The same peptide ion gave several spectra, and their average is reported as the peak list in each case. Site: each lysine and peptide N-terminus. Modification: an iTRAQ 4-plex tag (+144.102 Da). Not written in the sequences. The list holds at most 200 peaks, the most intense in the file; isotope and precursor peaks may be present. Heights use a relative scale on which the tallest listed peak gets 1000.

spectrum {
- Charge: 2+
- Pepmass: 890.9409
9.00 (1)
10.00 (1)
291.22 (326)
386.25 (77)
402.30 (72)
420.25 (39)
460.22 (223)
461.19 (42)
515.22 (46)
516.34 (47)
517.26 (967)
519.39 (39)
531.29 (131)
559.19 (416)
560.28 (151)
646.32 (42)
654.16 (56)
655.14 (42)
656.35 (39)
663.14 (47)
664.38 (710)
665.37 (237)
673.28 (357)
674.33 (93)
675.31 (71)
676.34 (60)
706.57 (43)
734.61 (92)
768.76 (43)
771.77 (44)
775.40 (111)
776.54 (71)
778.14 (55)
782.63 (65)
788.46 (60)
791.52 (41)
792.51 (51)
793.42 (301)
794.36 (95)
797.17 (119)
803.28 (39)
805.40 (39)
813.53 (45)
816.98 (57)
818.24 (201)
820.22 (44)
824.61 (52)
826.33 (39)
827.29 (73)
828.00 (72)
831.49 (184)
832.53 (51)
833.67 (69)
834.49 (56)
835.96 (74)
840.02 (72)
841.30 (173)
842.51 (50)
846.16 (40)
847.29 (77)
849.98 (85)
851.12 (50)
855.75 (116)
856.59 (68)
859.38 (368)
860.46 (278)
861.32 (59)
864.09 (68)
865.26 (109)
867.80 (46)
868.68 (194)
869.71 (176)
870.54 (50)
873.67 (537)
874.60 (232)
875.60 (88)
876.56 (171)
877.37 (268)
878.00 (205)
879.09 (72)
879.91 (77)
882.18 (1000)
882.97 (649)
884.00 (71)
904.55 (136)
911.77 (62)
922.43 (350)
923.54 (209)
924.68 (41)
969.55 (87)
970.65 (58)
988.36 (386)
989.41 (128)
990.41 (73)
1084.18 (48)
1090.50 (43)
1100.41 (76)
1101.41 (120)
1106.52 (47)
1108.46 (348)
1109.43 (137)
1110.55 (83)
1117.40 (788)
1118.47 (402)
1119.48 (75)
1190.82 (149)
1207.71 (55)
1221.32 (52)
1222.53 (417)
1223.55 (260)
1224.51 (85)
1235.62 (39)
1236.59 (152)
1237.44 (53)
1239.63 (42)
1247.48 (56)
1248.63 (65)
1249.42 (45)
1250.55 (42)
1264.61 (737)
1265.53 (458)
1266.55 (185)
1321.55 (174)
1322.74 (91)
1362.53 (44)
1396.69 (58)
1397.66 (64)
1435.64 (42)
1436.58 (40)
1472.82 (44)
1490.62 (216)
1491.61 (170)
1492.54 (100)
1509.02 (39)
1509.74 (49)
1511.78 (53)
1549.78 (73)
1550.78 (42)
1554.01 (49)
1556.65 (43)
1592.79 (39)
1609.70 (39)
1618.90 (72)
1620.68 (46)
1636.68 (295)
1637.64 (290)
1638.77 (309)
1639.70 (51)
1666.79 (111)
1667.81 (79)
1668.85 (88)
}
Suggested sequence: SGGNVNWEEFPEK, 0.99
Modified residues: only the fixed ones; Calculated monoisotopic mass: 1779.8671 Da; Explained intensity: 54%; Cleavages seen: 11 of 12; Source protein: Alpha-glucan phosphorylase 1 (PHS1, Q9LIB2)
Peak labels: y1 291.22, y2 420.25, y3 517.26, y4 664.38, y5 793.42, y6 922.43, y7 1108.46, y8 1222.53, y9 1321.55, y10 1435.64, y12 1549.78, b4 460.22, b5 559.19, b6 673.28, b7 859.38, b8 988.36, b9 1117.40, b10 1264.61, b12 1490.62, y2-H2O 402.30, y4-H2O 646.32, y7-H2O 1090.50, b7-H2O 841.30, b9-NH3 1100.41, b10-NH3 1247.48, a5 531.29, y5-H2O or y12²⁺ 775.40, precursor-H2O²⁺ 882.18, b4 M+1 461.19, b5 M+1 560.28, y4 M+1 665.37, b6 M+1 674.33, y5 M+1 794.36, y6 M+1 923.54, b8 M+1 989.41, y7 M+1 1109.43, b9 M+1 1118.47, y8 M+1 1223.55, b10 M+1 1265.53, y9 M+1 1322.74, y10 M+1 1436.58, b12 M+1 1491.61, y12 M+1 1550.78

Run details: Sample source (organism): Arabidopsis thaliana. Fragmentation by CID. Fragments were measured at unit resolution, so match them within 0.5 m/z.